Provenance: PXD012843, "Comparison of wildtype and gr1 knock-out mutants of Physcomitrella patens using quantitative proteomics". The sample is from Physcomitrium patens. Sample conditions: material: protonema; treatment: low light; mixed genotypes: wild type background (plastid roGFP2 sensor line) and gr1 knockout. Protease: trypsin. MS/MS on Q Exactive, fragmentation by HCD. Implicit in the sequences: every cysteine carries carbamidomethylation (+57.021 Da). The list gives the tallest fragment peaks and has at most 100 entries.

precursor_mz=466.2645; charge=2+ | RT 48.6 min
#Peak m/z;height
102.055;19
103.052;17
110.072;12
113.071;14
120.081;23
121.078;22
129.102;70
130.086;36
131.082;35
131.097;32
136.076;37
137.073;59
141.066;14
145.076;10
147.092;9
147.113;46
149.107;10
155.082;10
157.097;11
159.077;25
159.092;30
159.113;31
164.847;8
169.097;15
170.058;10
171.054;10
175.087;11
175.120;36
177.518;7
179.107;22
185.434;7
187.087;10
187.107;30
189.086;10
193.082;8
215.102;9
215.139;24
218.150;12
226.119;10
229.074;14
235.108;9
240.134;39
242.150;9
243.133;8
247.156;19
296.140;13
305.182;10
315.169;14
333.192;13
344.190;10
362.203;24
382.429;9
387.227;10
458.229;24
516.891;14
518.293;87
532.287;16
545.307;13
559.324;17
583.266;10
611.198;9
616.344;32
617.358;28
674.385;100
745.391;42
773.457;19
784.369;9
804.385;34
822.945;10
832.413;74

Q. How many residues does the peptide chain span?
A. A total of 11 residues.

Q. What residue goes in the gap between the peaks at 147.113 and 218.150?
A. Spacing 71.037 -> alanine (A), residue mass 71.037.

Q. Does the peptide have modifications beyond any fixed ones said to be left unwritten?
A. No.

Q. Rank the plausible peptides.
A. {"GTVGVGVGSAK": "99%"}

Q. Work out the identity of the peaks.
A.
m/z 147.113: y1
m/z 218.150: y2
m/z 305.182: y3
m/z 362.203: y4
m/z 518.293: y6
m/z 617.358: y7
m/z 674.385: y8
m/z 773.457: y9
m/z 387.227: y9++
m/z 159.077: b2
m/z 315.169: b4
m/z 129.102: y1-H2O
m/z 130.086: y1-NH3
m/z 344.190: y4-H2O
m/z 141.066: b2-H2O
m/z 240.134: b3-H2O
m/z 131.082: a2

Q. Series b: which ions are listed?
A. b2 and b4.

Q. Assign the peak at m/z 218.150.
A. m/z 218.150 is identified as y2, representing the last 2 residues (AK), charge 1+.

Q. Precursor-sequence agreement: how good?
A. m/z (calc) = 466.2640; error = +1.1 ppm.